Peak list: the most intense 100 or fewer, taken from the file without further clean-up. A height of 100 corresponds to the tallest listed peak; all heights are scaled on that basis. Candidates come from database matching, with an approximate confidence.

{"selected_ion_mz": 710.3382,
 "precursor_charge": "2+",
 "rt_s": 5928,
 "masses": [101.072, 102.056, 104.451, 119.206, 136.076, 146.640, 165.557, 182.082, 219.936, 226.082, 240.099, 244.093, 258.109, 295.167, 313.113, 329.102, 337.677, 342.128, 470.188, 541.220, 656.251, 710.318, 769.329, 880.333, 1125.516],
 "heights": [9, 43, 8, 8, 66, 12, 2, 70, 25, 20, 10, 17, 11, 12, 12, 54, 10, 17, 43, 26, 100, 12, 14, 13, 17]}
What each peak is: {"182.082": "y1", "295.167": "y2", "342.128": "b3", "470.188": "b4", "541.220": "b5", "656.251": "b6", "769.329": "b7", "1125.516": "b10", "226.082": "internal NE-18", "240.099": "internal EQ-18", "244.093": "internal NE", "258.109": "internal EQ", "101.072": "immonium Q", "102.056": "immonium E", "136.076": "immonium Y"}
Call: (pyro)-QTEQADLINELY
P(correct): 99%
Other possibilities: -
Modified residues: cyclisation to pyroglutamate on the N-terminus; Chemical formula: C62H94N14O24; Theoretical neutral mass: 1418.6565 Da; Explained intensity: 75%; Bond coverage: 7 of 11; From protein: Ubiquitin carboxyl-terminal hydrolase 47 (USP47, Q96K76); Protein's organism: Homo sapiens

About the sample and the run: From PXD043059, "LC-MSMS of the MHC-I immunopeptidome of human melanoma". The biological source of the sample is Homo sapiens. Experimental condition: extract: MHC class I immunoprecipitated peptides. The analysis was done without digesting the sample with a protease. Acquisition instrument: orbitrap.